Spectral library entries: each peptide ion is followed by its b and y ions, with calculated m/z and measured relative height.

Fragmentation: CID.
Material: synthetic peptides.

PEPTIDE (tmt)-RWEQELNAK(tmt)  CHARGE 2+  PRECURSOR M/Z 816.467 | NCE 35
376.276/76 [y1]
386.271/29 [b1]
402.245/2 [y5(2+)]
447.313/29 [y2]
530.795/4 [y7(2+)]
561.356/22 [y3]
572.351/20 [b2]
593.314/7 [b7(2+)]
623.835/2 [y8(2+)]
628.833/4 [b8(2+)]
674.440/71 [y4]
701.393/100 [b3]
803.482/22 [y5]
829.452/11 [b4]
931.541/78 [y6]
958.494/56 [b5]
1060.584/13 [y7]
1071.578/16 [b6]
1185.621/22 [b7]
1246.663/47 [y8]
1256.658/31 [b8]

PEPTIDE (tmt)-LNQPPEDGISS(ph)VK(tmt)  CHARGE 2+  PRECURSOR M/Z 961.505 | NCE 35
343.254/5 [b1]
376.276/19 [y1]
457.297/15 [b2]
475.344/17 [y2]
572.278/16 [y8(2+)]
585.356/41 [b3]
620.805/9 [y9(2+)]
642.343/2 [y3]
669.331/3 [y10(2+)]
682.409/6 [b4]
729.375/3 [y4]
733.360/4 [y11(2+)]
779.461/5 [b5]
790.382/3 [y12(2+)]
842.459/3 [y5]
899.480/50 [y6]
908.504/13 [b6]
1014.507/4 [y7]
1023.531/100 [b7]
1080.552/3 [b8]
1143.550/3 [y8]
1193.636/12 [b9]
1240.602/11 [y9]
1280.668/4 [b10]
1337.655/16 [y10]
1546.735/2 [b12]
1579.757/2 [y12]

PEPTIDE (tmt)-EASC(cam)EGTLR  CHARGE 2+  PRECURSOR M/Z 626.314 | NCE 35
175.119/2 [y1]
288.203/17 [y2]
359.213/47 [b1]
368.176/2 [y6(2+)]
389.251/3 [y3]
411.692/7 [y7(2+)]
430.250/7 [b2]
446.272/100 [y4]
447.211/20 [y8(2+)]
517.282/4 [b3]
575.315/11 [y5]
677.313/25 [b4]
735.345/9 [y6]
806.355/92 [b5]
822.377/29 [y7]
863.377/17 [b6]
893.415/48 [y8]
964.424/34 [b7]
1077.508/24 [b8]

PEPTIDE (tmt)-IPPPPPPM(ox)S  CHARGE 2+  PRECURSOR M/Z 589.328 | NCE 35
343.254/43 [b1]
350.138/7 [y3]
440.307/4 [b2]
447.191/22 [y4]
537.360/100 [b3]
544.244/14 [y5]
634.413/7 [b4]
641.296/5 [y6]
731.465/11 [b5]
738.349/2 [y7]
828.518/4 [b6]
835.402/33 [y8]

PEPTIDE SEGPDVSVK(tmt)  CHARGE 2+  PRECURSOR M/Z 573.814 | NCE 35
217.082/1 [b2]
274.103/2 [b3]
376.276/42 [y1]
437.266/25 [y6(2+)]
465.777/75 [y7(2+)]
475.344/24 [y2]
486.183/7 [b5]
530.298/7 [y8(2+)]
562.376/100 [y3]
585.251/19 [b6]
661.445/11 [y4]
672.284/6 [b7]
771.352/7 [b8]
776.472/2 [y5]
873.524/2 [y6]
930.546/4 [y7]

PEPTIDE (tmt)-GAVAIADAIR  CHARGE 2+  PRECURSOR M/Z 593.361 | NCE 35
175.119/10 [y1]
287.192/5 [b1]
288.203/1 [y2]
358.229/13 [b2]
359.240/77 [y3]
457.297/18 [b3]
474.267/5 [y4]
528.334/38 [b4]
545.304/7 [y5]
641.418/20 [b5]
658.388/7 [y6]
712.456/13 [b6]
729.425/18 [y7]
827.482/100 [b7]
828.494/27 [y8]
898.520/28 [b8]
899.531/11 [y9]
1011.604/17 [b9]

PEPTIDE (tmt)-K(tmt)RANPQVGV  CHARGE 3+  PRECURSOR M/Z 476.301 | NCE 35
175.108/14 [y2]
274.176/5 [y3]
294.218/1 [b1(2+)]
372.268/2 [b2(2+)]
402.235/4 [y4]
407.787/2 [b3(2+)]
420.738/2 [y8(2+)]
464.808/37 [b4(2+)]
499.287/3 [y5]
513.335/2 [b5(2+)]
577.364/100 [b6(2+)]
587.428/2 [b1]
613.330/25 [y6]
626.898/82 [b7(2+)]
655.409/52 [b8(2+)]
743.529/3 [b2]